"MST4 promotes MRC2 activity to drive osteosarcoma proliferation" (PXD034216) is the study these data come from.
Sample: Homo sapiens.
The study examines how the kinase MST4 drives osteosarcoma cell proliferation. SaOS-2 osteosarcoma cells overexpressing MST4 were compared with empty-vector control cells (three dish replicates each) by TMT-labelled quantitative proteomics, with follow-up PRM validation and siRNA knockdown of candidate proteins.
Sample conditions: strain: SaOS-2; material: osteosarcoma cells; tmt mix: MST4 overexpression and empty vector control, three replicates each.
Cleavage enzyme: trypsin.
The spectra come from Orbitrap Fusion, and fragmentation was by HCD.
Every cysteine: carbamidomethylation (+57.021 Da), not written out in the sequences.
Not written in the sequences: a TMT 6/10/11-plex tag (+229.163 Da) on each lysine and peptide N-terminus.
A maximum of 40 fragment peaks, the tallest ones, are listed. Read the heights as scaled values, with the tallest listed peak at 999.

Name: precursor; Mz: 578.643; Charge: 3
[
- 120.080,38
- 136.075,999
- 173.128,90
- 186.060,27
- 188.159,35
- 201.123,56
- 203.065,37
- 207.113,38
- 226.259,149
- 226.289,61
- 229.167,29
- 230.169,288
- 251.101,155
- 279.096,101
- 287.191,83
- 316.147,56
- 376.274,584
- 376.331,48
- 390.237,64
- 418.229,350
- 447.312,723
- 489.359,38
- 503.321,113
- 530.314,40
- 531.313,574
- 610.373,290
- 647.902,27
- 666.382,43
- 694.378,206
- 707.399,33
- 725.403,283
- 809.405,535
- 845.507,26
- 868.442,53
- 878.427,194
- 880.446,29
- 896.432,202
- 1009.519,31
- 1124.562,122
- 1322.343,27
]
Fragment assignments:
376.274  y1 +K
447.312  y2 +A
610.373  y3 +Y
725.403  y4 +D
287.191  b1 +G
418.229  b2 +M
531.313  b3 +I
694.378  b4 +Y
809.405  b5 +D
896.432  b6 +S
1009.519  b7 +L
707.399  y4-H2O
878.427  b6-H2O
390.237  a2
503.321  a3
666.382  a4
868.442  a6
173.128  int(SL-CO)
201.123  int(SL)
203.065  int(DS)
251.101  int(YD-CO)
279.096  int(YD)
316.147  int(DSL)
136.075  imm Y
230.169  whole tag
Candidates:
- GMIYDSLDYAK (secure, 99%)
Elemental formula: C73[13C]8H126N14[15N]2O23S
Protein match: Small ribosomal subunit protein eS24 (RPS24, P62847)
Residues: 73-83
Measured neutral mass: 1732.907 Da
Order not shown by the fragments: none